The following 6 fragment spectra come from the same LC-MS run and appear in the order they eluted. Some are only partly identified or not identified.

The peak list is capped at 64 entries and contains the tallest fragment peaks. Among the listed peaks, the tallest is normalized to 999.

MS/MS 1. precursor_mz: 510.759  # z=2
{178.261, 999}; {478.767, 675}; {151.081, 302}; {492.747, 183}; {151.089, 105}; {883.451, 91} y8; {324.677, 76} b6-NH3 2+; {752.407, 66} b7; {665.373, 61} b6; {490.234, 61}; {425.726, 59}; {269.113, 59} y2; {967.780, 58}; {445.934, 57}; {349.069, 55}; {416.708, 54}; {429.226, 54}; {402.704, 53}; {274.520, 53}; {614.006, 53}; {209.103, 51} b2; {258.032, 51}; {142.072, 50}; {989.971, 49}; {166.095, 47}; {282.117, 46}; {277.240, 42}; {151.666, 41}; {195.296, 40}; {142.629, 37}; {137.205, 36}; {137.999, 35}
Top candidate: HAKTNISSY
Confidence in the match: 0.80

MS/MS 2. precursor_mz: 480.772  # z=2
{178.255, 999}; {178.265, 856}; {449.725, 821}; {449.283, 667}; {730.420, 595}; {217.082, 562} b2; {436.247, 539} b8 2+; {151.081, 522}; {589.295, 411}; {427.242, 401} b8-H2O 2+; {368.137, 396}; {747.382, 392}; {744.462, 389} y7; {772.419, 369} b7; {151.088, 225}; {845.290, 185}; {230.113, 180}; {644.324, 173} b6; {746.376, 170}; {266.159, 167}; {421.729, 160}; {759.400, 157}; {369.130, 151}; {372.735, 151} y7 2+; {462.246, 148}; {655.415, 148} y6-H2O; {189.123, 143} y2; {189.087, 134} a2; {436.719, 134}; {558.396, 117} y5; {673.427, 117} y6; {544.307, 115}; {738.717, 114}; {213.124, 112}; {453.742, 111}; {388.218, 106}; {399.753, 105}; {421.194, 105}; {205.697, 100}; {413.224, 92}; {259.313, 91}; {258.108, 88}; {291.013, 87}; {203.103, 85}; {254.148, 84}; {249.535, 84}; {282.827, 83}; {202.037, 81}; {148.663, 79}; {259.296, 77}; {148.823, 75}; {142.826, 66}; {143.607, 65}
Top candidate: SEADKIKVA
Confidence in the match: 0.98

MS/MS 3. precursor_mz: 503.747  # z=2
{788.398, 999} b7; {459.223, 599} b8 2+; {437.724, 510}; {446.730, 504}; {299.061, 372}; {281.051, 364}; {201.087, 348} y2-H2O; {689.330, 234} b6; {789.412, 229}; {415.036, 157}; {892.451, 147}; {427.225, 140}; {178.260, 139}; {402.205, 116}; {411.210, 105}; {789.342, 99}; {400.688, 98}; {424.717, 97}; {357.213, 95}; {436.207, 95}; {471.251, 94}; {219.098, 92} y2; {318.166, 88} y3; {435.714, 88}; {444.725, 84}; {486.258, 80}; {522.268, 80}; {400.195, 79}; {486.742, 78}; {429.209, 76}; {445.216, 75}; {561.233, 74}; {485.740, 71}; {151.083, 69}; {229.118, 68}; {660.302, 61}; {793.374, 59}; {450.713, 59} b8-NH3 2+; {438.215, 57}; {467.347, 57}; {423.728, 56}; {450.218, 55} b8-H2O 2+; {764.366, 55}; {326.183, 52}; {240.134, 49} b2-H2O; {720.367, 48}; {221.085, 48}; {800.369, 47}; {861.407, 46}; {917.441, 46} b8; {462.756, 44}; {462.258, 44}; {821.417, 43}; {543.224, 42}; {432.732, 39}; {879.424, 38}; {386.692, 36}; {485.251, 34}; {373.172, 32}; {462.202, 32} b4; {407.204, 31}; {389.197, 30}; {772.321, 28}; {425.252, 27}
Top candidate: KEGM(+15.99)NIVEA
Confidence in the match: 0.80

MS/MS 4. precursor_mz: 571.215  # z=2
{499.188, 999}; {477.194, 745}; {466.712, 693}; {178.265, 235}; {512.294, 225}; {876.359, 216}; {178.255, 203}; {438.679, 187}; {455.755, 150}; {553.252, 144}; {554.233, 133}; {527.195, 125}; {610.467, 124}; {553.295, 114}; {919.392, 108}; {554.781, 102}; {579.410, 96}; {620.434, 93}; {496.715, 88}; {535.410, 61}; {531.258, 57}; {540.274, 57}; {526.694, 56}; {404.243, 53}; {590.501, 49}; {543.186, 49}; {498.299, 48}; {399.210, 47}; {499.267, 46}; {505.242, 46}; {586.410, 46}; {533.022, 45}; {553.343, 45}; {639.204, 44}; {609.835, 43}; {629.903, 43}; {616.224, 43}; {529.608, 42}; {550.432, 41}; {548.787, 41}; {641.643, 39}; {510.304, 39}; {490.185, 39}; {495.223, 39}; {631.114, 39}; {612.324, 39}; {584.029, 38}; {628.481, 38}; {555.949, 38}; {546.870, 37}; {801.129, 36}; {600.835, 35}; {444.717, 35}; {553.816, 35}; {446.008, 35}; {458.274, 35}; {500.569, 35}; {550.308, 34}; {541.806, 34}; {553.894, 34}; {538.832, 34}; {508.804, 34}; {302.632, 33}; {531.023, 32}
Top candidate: no reliable match

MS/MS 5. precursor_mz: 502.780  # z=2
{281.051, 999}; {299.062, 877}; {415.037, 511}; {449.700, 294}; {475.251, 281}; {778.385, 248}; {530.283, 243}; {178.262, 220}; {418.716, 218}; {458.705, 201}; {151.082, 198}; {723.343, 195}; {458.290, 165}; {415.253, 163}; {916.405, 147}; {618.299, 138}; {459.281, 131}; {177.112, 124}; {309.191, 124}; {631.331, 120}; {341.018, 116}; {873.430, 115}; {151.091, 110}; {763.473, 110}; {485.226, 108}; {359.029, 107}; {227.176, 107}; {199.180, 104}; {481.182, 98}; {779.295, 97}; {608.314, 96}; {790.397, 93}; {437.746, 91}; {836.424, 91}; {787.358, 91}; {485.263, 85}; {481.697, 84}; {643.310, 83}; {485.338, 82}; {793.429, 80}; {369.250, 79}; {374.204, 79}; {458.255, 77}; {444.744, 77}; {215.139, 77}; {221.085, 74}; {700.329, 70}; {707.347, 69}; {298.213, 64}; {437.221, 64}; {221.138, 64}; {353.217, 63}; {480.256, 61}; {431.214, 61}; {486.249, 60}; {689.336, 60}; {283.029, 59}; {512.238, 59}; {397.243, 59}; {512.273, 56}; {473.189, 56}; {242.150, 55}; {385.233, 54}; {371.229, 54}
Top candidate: unidentified
A peptide near this m/z would explain some peaks: TLSEVTNQL (2+, m/z 502.77): b2 215.14, y3 374.20, b4 431.21, y4 475.25, b5 530.28, b6 631.33, y7 790.40, b8 873.43

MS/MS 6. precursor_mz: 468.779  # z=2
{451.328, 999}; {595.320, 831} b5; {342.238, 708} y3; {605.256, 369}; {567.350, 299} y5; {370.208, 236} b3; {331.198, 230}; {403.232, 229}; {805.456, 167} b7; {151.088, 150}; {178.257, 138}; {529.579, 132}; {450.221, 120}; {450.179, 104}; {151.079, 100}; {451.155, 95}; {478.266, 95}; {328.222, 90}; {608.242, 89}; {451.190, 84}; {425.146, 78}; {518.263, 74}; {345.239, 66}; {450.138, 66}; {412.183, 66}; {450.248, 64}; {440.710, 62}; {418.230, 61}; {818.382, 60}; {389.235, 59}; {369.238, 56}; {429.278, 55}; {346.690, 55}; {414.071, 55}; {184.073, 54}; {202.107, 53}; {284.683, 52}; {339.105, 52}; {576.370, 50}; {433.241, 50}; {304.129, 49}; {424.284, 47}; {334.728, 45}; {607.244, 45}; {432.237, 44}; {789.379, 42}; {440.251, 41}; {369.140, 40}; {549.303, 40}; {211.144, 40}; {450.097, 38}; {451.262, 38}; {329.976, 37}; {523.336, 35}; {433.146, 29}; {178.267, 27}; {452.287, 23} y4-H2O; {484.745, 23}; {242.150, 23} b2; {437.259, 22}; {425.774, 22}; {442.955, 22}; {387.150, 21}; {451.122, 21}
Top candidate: IQQPQPLI
Confidence in the match: 0.50

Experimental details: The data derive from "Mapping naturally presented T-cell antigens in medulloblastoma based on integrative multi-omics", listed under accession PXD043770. The sample was prepared from Homo sapiens. The sample: material: brain tumor tissue; clinical group: medulloblastoma; extract: HLA class I immunoprecipitation (W6/32). Was there a digestion step? No, the peptides were measured without protease treatment. Note that the data were acquired on Orbitrap Fusion Lumos with CID fragmentation.